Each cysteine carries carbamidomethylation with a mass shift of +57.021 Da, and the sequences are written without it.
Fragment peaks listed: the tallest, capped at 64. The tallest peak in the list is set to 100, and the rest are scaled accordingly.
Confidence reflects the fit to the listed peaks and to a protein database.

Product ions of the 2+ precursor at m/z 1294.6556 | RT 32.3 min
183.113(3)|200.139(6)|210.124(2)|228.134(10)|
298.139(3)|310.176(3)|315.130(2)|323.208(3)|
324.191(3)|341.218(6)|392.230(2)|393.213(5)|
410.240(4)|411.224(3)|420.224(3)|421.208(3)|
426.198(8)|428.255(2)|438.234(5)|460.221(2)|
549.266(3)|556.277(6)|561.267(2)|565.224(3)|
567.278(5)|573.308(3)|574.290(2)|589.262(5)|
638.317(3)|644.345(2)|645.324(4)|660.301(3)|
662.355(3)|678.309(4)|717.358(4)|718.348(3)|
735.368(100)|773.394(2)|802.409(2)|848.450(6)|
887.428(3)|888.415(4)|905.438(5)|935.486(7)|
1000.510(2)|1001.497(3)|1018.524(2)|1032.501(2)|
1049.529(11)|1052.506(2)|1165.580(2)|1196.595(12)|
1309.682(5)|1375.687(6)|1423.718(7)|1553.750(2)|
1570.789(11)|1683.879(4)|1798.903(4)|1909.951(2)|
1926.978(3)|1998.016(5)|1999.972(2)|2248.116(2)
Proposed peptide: QVISYAQDIFNLFNSIPAEQYK [99%]
PTMs: none
Calculated mass: 2587.2959 Da
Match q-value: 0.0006
Residues whose order the peaks leave open: Q1-V2, Y21-K22
Matched peaks: 200.139 a2, 210.124 b2-H2O, 228.134 b2, 298.139 internal PAE, 310.176 y2, 315.130 internal AQD, 323.208 b3-H2O, 324.191 b3-NH3, 341.218 b3, 410.240 b4-H2O, 411.224 b4-NH3, 420.224 y3-H2O, 421.208 y3-NH3, 426.198 internal PAEQ, 428.255 b4, 438.234 y3, 549.266 y4-H2O, 567.278 y4, 573.308 b5-H2O, 574.290 b5-NH3, 589.262 internal PAEQY, 638.317 y5, 644.345 b6-H2O, 645.324 b6-NH3, 662.355 b6, 717.358 y6-H2O, 718.348 y6-NH3, 735.368 y6, 848.450 y7, 887.428 b8-H2O, 888.415 b8-NH3, 905.438 b8, 935.486 y8, 1000.510 b9-H2O, 1001.497 b9-NH3, 1018.524 b9, 1032.501 y9-NH3, 1049.529 y9, 1165.580 b10, 1196.595 y10, 1309.682 y11, 1375.687 b12-NH3, 1423.718 y12, 1553.750 y13-NH3, 1570.789 y13, 1683.879 y14, 1798.903 y15, 1909.951 y16-NH3, 1926.978 y16, 1998.016 y17, 2248.116 y19

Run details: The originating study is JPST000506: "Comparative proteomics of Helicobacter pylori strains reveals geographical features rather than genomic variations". Sample details: organism: Helicobacter pylori. Enzymatic digestion was performed using trypsin.